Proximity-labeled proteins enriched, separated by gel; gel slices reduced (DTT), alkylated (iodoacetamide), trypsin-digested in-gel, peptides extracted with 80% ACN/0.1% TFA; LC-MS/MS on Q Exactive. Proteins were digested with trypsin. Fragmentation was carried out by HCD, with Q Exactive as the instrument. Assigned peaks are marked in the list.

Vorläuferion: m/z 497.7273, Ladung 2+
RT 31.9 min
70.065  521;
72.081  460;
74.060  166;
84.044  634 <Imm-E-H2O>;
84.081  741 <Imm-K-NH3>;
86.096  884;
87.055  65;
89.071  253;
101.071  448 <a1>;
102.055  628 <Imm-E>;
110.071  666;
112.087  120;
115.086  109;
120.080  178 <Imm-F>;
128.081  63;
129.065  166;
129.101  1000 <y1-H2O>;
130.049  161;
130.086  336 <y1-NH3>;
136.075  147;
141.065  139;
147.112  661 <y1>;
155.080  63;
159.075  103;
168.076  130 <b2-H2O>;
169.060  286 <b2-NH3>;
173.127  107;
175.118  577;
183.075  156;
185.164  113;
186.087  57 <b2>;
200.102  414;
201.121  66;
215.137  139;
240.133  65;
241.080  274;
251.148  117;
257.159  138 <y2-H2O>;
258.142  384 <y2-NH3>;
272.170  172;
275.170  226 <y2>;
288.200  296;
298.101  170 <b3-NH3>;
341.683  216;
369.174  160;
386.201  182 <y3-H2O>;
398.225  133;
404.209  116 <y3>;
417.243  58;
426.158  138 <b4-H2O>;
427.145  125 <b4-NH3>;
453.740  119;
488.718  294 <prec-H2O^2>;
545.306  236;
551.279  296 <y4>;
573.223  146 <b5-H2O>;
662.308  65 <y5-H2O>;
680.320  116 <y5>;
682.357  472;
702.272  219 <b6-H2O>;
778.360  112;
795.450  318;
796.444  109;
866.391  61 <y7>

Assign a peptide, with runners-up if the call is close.
QGEEFEQK, secure, 99%

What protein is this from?
Adenylate kinase isoenzyme 1 (Ak1, Q9R0Y5), residues 101 to 108.